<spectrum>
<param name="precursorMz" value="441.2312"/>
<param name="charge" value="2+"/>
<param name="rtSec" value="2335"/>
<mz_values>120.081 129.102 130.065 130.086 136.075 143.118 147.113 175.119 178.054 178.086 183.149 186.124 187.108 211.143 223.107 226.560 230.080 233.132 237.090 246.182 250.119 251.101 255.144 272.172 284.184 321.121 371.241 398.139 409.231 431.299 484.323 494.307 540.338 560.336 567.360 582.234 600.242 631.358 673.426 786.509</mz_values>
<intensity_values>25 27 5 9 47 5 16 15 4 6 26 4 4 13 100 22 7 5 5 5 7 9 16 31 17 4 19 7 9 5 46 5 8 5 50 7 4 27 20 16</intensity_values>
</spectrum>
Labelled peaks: 175.119 is y1 +R; 272.172 is y2 +P; 371.241 is y3 +V; 484.323 is y4 +L; 631.358 is y5 +M(ox); 251.101 is b2 +SY; 398.139 is b3 +M(ox); 255.144 is y2-NH3; 567.360 is y5-CH4SO; 223.107 is a2; 409.231 is precursor-CH4SO++; 136.075 is imm. Y
Proposed peptide: SYM(ox)LVPR (99%)
Theoretical neutral mass: 880.4477 Da
Bond coverage: 5 of 6
Organism: Fervidobacterium changbaicum
Specificity: one end was not made by the enzyme
Order not fixed by the main ion series: S1-Y2

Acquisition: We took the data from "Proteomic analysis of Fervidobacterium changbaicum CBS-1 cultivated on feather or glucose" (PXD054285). This one is from Fervidobacterium changbaicum. Digestion enzyme: trypsin. Data were collected on Orbitrap Exploris 480.